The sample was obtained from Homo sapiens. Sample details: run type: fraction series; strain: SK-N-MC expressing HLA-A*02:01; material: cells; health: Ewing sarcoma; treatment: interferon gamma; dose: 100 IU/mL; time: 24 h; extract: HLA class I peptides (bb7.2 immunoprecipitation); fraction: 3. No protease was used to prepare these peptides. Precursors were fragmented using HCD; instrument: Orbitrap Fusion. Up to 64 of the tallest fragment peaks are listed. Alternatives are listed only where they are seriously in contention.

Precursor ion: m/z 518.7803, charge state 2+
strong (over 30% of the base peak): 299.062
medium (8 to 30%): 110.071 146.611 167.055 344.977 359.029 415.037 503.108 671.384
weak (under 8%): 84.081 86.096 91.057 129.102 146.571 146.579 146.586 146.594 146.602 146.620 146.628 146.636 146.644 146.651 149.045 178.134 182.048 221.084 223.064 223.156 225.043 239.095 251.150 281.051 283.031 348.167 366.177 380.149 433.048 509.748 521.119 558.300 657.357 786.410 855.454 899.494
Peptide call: HLDPSQRAL - 0.90
PTMs: none
Calculated mass: 1035.5461 Da
Precursor error: -0.1 ppm
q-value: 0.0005
Neutral mass: 1035.546 Da
Peaks accounted for:
- imm(L/I), 86.10
- imm(H), 110.07
- a2, 223.16
- b2, 251.15
- b3-H2O, 348.17
- b3, 366.18
- y6, 671.38
- y7, 786.41
- y8, 899.49